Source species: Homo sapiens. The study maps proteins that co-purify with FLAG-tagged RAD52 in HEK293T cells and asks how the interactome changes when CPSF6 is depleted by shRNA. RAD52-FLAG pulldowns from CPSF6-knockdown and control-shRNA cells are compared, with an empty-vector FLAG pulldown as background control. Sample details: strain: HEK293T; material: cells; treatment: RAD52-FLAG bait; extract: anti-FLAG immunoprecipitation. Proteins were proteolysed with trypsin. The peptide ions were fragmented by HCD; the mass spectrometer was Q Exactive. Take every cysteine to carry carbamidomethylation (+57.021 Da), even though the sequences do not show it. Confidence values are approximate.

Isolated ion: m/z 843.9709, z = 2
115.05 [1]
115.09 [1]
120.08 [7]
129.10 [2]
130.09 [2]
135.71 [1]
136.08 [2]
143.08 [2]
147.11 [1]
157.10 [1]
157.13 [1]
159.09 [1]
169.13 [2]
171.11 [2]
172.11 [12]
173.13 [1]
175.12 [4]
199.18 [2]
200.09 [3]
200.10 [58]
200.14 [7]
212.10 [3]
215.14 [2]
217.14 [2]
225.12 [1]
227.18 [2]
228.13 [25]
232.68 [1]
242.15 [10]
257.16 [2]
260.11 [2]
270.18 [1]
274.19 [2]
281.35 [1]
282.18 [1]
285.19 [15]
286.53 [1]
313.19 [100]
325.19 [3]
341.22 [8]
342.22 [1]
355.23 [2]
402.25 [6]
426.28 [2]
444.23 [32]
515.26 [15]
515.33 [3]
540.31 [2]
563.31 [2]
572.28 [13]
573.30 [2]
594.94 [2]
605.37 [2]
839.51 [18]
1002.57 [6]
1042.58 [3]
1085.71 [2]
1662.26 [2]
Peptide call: (carb)-GVLMAGLYPNLIQVR (90%)
Elemental formula: C76H127N21O20S | Theoretical neutral mass: 1685.9287 Da | Precursor mass error: -0.9 ppm
Assignments:
115.05 [1] <unknown>
115.09 [1] <unknown>
120.08 [7] <unknown>
129.10 [2] <unknown>
130.09 [2] <unknown>
135.71 [1] <unknown>
136.08 [2] <imm Y>
143.08 [2] <unknown>
147.11 [1] <unknown>
157.10 [1] <unknown>
157.13 [1] <unknown>
159.09 [1] <unknown>
169.13 [2] <unknown>
171.11 [2] <GL internal>
172.11 [12] <a2>
173.13 [1] <unknown>
175.12 [4] <y1>
199.18 [2] <LI-CO internal>
200.09 [3] <unknown>
200.10 [58] <b2>
200.14 [7] <NL-CO internal>
212.10 [3] <PN internal>
215.14 [2] <unknown>
217.14 [2] <unknown>
225.12 [1] <unknown>
227.18 [2] <LI internal>
228.13 [25] <NL internal>
232.68 [1] <unknown>
242.15 [10] <IQ internal>
257.16 [2] <y2-NH3>
260.11 [2] <MAG internal>
270.18 [1] <unknown>
274.19 [2] <y2>
281.35 [1] <unknown>
282.18 [1] <unknown>
285.19 [15] <a3>
286.53 [1] <unknown>
313.19 [100] <b3>
325.19 [3] <PNL internal>
341.22 [8] <NLI internal>
342.22 [1] <unknown>
355.23 [2] <LIQ internal>
402.25 [6] <y3>
426.28 [2] <unknown>
444.23 [32] <b4>
515.26 [15] <b5>
515.33 [3] <y4>
540.31 [2] <unknown>
563.31 [2] <unknown>
572.28 [13] <b6>
573.30 [2] <unknown>
594.94 [2] <unknown>
605.37 [2] <unknown>
839.51 [18] <y7>
1002.57 [6] <y8>
1042.58 [3] <unknown>
1085.71 [2] <unknown>
1662.26 [2] <unknown>